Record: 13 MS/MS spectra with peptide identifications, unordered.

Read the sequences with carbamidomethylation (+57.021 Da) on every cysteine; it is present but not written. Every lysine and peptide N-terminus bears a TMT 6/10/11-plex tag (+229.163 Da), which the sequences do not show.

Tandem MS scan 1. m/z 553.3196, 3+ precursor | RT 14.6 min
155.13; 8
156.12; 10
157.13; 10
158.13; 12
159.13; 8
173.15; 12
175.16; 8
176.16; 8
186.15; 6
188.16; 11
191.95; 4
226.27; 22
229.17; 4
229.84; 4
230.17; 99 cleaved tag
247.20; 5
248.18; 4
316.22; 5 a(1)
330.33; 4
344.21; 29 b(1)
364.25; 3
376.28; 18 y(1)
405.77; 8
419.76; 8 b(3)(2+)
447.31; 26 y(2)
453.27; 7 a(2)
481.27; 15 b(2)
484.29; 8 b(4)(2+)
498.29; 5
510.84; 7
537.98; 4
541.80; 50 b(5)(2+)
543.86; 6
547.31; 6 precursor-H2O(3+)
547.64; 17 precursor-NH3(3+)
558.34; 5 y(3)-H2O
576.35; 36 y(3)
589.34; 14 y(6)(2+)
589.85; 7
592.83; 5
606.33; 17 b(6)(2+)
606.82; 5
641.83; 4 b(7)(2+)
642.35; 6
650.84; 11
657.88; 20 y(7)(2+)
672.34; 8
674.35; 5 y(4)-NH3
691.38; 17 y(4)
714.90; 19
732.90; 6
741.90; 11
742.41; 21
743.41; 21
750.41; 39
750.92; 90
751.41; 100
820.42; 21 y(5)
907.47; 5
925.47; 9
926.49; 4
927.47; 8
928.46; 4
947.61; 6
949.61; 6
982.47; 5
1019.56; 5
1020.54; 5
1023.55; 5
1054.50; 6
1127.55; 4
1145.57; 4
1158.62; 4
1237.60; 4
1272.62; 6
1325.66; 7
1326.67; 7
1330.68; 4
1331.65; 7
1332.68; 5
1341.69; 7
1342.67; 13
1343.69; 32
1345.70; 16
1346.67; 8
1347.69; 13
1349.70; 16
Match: NHKEDEAK [99%]
Modified residues: only the fixed ones
Precursor error: -2.0 ppm
Share of listed intensity explained: 36%
Backbone bonds with an ion: 7 of 7

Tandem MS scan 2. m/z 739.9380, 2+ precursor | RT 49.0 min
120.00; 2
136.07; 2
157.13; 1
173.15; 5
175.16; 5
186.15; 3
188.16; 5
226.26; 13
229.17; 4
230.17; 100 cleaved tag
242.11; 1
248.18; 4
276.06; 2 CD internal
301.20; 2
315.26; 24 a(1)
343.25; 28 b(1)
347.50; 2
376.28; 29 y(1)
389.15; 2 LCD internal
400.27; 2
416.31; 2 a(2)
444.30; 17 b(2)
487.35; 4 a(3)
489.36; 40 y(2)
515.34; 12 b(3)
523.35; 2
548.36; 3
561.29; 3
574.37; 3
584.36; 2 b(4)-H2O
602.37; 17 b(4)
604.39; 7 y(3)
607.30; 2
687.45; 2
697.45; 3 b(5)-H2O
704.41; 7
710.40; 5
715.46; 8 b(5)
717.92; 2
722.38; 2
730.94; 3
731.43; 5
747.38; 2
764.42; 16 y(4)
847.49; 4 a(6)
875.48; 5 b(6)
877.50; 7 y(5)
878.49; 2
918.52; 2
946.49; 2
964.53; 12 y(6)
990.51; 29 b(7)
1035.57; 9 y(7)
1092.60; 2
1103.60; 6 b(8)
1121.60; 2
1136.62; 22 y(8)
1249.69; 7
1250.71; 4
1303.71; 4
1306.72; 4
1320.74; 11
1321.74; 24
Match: ITASLCDLK [99%]
Modified residues: only the fixed ones
Precursor error: +2.3 ppm
Share of listed intensity explained: 73%
Backbone bonds with an ion: 8 of 8

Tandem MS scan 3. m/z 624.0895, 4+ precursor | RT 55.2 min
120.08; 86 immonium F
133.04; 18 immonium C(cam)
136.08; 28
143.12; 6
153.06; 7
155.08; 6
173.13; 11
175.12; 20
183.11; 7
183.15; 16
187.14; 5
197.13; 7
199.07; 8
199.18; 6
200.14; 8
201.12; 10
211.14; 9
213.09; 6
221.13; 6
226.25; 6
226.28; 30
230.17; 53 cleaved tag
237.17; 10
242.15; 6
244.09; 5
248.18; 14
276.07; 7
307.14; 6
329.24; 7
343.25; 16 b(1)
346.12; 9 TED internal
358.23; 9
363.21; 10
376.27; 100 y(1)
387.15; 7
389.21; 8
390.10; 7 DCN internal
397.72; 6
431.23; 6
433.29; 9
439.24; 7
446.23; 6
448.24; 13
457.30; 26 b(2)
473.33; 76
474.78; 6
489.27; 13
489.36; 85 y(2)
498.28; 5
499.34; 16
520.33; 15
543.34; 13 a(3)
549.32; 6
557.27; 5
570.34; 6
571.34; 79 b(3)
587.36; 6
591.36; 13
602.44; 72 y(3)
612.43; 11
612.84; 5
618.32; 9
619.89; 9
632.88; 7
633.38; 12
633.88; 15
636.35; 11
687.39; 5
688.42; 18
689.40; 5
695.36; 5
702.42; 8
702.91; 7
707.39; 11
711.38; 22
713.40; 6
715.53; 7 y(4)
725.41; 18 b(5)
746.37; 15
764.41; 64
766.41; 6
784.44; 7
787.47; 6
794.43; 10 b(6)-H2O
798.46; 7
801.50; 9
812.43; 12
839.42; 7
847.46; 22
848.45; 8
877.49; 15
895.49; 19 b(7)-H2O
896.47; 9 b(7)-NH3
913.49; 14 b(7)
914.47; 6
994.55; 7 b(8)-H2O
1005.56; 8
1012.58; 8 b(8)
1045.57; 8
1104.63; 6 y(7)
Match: LNNPGSTVFTEDCNILLK [99%]
Modified residues: only the fixed ones
Precursor error: -2.5 ppm
Share of listed intensity explained: 43%
Backbone bonds with an ion: 11 of 17

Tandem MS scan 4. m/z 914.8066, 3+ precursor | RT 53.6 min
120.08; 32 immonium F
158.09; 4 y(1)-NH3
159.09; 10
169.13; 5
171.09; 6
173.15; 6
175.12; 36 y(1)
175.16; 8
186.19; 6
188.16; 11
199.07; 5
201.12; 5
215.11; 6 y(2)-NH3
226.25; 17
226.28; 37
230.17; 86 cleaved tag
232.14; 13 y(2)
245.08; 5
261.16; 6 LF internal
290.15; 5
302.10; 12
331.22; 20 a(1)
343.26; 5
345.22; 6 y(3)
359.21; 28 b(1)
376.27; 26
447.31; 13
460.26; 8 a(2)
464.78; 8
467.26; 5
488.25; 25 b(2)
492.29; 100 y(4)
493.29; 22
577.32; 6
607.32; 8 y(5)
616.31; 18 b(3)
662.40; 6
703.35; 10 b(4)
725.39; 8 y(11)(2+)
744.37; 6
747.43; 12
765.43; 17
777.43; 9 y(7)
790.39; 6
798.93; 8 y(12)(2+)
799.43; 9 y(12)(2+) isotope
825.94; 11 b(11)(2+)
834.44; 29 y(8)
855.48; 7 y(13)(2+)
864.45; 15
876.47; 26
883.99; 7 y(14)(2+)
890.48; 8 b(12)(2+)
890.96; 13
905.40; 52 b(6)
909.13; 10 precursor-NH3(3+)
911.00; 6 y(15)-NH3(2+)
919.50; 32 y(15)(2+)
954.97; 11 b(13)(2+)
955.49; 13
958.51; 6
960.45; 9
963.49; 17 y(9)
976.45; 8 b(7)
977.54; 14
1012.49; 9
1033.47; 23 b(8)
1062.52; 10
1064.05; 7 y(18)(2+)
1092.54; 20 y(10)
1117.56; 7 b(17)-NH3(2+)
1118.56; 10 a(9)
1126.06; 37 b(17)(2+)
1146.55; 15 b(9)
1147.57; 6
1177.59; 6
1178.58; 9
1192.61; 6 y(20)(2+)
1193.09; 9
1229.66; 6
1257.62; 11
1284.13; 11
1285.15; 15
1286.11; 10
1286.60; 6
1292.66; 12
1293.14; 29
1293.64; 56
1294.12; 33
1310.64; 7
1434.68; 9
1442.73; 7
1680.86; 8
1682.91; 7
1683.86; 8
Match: EEQSSDAGLFKEEGGLDFLGR [99%]
Modified residues: only the fixed ones
Precursor error: +2.4 ppm
Share of listed intensity explained: 54%
Backbone bonds with an ion: 18 of 20

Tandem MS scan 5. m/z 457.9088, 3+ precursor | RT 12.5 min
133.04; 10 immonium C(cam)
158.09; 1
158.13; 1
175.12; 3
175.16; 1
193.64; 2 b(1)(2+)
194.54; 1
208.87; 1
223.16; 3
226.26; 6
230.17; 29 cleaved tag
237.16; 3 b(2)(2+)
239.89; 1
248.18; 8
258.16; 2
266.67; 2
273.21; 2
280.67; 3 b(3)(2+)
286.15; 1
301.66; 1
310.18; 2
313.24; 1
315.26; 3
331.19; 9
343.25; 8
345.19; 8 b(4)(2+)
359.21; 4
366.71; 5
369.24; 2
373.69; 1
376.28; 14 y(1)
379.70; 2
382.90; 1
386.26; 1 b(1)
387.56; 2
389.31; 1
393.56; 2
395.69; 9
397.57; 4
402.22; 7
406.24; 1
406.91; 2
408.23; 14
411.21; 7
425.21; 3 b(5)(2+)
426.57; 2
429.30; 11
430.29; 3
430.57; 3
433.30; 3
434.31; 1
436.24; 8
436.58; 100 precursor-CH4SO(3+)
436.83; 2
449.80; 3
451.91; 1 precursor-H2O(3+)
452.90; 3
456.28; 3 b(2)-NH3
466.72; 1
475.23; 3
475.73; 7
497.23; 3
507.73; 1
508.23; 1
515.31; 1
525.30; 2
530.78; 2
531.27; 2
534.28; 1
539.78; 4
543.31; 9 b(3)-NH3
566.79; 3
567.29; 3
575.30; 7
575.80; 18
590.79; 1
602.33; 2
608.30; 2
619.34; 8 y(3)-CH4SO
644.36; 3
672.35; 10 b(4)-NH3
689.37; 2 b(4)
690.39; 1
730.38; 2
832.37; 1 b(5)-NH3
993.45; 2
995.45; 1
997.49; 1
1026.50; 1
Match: RSSECM[+15.9949]K [90%]
Modified residues: oxidation on M6
Precursor error: -0.5 ppm
Share of listed intensity explained: 47%
Backbone bonds with an ion: 6 of 6

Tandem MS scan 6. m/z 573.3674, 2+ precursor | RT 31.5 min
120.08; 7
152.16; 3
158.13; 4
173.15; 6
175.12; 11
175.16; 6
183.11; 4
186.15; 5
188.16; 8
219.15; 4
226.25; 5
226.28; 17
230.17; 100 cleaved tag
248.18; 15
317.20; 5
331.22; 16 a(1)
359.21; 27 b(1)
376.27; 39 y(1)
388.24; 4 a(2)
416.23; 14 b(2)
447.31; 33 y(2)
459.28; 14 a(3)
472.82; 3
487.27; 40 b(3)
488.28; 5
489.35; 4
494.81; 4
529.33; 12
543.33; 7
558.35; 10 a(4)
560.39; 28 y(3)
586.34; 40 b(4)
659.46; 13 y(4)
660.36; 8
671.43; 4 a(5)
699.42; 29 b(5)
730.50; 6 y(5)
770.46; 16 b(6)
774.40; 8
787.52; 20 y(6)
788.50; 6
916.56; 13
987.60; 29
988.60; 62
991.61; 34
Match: EGAVLAK [99%]
Modified residues: only the fixed ones
Precursor error: -1.7 ppm
Share of listed intensity explained: 61%
Backbone bonds with an ion: 6 of 6

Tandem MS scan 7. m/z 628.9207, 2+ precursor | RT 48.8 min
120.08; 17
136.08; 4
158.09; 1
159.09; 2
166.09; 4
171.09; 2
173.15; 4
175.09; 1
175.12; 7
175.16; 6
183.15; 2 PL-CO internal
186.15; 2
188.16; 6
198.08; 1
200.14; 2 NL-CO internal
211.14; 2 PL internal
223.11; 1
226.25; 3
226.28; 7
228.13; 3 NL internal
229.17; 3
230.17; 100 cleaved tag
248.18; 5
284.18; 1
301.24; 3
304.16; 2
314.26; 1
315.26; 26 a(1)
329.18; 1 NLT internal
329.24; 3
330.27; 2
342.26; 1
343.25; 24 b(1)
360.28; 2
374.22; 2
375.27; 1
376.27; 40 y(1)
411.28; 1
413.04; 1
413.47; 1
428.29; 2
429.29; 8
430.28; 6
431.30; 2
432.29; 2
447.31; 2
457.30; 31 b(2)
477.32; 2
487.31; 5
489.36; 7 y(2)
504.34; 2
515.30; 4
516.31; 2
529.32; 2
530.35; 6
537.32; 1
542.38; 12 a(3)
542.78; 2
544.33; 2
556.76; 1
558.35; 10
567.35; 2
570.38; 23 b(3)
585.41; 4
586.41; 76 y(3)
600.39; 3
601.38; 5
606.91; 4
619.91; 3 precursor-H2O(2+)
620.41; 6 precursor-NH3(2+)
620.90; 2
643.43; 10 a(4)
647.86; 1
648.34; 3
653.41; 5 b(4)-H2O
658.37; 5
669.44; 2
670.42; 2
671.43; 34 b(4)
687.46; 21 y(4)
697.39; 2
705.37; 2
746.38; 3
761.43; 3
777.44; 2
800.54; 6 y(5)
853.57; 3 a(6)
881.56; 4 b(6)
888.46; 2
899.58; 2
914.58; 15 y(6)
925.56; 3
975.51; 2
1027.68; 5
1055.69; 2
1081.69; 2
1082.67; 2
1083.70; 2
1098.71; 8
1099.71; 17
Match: INLTPLK [99%]
Modified residues: only the fixed ones
Precursor error: -0.1 ppm
Share of listed intensity explained: 65%
Backbone bonds with an ion: 6 of 6

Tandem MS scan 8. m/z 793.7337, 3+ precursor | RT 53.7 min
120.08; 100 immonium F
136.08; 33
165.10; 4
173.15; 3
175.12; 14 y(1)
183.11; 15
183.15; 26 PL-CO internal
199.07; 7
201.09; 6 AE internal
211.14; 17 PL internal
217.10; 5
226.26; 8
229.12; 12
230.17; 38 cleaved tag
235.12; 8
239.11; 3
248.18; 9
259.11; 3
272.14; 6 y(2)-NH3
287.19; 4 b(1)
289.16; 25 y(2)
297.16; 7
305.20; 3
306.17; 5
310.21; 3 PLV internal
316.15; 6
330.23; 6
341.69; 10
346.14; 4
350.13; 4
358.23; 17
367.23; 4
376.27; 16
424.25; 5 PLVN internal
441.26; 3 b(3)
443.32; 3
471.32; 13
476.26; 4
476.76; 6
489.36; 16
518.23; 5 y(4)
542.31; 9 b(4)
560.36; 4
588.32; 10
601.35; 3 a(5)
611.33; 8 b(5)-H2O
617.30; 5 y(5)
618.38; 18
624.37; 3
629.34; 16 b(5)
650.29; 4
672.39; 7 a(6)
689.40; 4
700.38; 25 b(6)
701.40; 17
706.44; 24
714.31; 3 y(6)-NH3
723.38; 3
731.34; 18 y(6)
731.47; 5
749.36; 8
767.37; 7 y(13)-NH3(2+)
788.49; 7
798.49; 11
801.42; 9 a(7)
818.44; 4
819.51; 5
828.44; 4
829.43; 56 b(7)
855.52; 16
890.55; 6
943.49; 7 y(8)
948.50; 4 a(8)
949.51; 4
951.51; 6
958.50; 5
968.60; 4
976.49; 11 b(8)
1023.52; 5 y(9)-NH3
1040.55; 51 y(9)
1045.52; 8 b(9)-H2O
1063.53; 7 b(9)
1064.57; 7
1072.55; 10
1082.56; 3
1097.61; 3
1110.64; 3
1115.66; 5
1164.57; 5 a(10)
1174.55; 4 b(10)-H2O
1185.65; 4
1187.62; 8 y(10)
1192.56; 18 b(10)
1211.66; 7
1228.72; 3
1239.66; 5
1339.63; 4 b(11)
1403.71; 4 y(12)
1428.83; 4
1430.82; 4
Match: GPGTSAEFSEFPLVNVNDNR [99%]
Modified residues: only the fixed ones
Precursor error: +3.7 ppm
Share of listed intensity explained: 55%
Backbone bonds with an ion: 16 of 19

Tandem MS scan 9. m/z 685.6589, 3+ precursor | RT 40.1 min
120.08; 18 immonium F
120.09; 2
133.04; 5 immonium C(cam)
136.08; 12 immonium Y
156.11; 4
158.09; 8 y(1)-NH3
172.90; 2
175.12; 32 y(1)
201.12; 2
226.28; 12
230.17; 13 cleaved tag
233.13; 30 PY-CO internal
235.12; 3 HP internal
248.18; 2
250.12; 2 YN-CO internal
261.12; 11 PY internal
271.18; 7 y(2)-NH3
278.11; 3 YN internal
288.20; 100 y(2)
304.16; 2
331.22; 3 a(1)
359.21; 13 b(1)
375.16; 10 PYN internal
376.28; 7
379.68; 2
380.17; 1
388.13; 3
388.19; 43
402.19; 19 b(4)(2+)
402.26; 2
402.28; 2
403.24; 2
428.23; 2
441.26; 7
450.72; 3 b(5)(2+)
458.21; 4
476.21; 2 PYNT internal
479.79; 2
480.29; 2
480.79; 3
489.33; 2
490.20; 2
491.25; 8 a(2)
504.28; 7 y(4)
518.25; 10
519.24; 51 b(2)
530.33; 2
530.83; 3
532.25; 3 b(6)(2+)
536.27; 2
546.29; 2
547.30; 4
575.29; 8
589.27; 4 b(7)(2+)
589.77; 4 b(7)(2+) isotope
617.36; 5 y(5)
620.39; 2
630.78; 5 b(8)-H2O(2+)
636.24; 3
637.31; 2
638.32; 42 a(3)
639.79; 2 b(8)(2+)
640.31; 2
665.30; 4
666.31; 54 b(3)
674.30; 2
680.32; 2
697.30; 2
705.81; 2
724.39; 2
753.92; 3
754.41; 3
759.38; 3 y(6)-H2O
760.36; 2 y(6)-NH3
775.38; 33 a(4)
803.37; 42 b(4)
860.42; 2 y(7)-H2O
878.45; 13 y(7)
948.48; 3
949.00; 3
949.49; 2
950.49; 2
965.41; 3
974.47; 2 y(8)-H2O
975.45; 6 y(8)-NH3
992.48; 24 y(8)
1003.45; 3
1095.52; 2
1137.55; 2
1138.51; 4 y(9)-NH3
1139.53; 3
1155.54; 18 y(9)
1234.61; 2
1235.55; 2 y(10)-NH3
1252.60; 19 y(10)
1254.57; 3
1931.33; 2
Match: ECFHPYNTCITDLR [99%]
Modified residues: only the fixed ones
Precursor error: -0.2 ppm
Share of listed intensity explained: 76%
Backbone bonds with an ion: 12 of 13

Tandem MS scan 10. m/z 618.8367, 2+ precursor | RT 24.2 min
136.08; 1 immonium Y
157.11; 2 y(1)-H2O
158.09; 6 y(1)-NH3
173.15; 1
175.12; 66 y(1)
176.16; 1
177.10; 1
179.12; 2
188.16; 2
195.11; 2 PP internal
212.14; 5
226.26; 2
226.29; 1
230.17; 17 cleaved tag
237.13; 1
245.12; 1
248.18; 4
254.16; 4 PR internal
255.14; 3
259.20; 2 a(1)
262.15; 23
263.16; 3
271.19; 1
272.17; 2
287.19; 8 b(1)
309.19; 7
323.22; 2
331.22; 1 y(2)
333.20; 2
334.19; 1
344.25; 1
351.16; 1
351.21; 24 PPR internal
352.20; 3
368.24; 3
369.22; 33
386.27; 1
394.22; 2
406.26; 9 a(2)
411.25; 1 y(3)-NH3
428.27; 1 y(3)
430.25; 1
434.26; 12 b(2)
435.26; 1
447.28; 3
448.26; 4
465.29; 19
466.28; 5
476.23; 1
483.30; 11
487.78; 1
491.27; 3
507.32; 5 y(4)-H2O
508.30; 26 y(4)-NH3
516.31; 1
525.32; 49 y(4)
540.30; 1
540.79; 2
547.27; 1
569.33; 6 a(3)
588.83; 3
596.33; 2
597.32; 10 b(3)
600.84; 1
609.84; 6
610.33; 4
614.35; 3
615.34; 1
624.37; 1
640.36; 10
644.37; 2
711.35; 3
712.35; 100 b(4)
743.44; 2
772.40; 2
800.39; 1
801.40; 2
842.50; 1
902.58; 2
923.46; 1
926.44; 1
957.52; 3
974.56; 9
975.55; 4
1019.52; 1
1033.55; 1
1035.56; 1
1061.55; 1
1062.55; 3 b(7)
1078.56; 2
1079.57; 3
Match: GFYDPPRR [99%]
Modified residues: only the fixed ones
Precursor error: -2.1 ppm
Share of listed intensity explained: 60%
Backbone bonds with an ion: 7 of 7

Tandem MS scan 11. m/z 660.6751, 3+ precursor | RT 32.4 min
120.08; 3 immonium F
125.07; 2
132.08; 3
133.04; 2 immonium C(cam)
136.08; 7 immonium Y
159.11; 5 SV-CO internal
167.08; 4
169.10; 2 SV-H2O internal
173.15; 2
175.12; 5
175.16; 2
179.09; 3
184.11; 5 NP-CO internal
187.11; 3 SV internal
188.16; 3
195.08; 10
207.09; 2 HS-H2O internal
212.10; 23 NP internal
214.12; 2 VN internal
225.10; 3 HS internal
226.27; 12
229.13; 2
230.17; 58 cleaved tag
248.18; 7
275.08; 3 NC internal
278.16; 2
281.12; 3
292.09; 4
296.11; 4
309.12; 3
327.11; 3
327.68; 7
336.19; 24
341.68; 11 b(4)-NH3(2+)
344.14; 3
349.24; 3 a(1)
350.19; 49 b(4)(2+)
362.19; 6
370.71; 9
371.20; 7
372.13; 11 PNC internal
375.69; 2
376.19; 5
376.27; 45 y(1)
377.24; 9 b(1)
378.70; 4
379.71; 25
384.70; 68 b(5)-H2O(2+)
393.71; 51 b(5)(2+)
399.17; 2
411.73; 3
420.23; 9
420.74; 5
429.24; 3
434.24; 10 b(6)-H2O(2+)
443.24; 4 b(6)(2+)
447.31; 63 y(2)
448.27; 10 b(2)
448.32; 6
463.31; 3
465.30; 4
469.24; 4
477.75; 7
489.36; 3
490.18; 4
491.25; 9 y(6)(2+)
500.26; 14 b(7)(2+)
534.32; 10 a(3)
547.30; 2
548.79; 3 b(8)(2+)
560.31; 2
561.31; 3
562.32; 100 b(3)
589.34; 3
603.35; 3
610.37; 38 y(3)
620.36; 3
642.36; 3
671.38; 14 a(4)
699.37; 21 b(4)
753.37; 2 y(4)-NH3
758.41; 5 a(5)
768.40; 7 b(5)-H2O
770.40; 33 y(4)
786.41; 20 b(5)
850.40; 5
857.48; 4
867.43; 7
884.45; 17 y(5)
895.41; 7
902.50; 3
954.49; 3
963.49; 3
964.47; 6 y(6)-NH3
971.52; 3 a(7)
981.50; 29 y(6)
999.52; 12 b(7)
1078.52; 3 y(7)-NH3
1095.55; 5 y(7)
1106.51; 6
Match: FANHSVNPNCYAK [99%]
Modified residues: only the fixed ones
Precursor error: -2.7 ppm
Share of listed intensity explained: 74%
Backbone bonds with an ion: 12 of 12

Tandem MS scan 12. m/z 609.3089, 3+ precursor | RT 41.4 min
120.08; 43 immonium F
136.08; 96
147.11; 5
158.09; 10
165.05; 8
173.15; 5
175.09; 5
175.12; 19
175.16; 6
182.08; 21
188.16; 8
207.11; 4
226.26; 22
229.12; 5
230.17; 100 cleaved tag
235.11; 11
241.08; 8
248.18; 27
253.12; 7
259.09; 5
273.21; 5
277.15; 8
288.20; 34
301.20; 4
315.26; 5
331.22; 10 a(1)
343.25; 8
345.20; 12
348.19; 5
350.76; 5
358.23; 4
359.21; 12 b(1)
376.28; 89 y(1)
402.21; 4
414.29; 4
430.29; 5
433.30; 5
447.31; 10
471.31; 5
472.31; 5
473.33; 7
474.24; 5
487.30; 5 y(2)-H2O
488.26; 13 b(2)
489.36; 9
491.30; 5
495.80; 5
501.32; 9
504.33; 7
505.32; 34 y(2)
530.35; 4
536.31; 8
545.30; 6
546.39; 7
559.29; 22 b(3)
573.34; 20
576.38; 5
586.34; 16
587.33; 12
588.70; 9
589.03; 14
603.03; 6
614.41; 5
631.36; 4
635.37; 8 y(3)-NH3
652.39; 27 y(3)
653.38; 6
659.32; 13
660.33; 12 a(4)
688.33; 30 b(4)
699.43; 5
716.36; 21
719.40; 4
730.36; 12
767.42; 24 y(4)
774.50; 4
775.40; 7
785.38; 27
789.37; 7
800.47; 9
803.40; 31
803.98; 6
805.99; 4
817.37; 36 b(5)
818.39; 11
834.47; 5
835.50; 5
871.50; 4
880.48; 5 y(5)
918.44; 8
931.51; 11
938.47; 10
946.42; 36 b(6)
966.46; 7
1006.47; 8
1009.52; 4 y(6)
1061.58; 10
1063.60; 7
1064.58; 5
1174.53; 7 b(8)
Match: EEAEEEIDFEK [99%]
Modified residues: only the fixed ones
Precursor error: +0.8 ppm
Share of listed intensity explained: 39%
Backbone bonds with an ion: 10 of 10

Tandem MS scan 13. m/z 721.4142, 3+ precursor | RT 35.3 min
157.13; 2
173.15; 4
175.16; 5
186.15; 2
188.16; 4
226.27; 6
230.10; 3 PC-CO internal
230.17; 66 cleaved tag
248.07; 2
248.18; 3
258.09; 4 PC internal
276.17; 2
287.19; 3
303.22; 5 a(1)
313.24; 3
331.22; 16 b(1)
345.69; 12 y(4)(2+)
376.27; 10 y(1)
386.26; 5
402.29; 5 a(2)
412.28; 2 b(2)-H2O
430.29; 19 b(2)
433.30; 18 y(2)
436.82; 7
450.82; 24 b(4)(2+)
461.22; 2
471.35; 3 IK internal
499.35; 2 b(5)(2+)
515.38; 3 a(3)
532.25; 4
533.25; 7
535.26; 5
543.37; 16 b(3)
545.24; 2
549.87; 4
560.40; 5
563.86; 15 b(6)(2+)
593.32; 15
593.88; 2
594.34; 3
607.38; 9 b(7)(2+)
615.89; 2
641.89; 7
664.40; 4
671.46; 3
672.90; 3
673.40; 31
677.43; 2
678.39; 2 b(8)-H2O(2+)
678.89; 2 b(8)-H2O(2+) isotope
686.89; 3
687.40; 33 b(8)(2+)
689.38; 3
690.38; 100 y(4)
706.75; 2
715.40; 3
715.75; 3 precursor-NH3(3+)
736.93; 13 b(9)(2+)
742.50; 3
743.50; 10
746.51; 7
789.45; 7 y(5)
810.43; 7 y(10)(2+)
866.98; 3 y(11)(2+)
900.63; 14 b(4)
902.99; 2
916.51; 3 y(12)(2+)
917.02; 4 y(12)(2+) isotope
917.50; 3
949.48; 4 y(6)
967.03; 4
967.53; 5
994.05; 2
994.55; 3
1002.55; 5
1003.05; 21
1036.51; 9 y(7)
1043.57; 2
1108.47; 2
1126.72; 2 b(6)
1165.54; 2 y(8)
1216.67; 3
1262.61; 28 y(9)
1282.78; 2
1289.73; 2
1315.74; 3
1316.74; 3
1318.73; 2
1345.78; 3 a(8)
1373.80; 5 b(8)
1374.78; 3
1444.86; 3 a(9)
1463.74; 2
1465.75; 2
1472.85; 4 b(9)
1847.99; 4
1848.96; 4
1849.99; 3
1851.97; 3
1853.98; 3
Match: TVIKPESCVPCGK [99%]
Modified residues: only the fixed ones
Precursor error: +0.0 ppm
Share of listed intensity explained: 64%
Backbone bonds with an ion: 11 of 12

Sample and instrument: The biological source of the sample is Homo sapiens. Recorded for this sample: strain: SaOS-2; material: osteosarcoma cells; tmt mix: MST4 overexpression and empty vector control, three replicates each. Proteolytic enzyme: trypsin. The peptide ions were fragmented by HCD; the mass spectrometer was Orbitrap Fusion.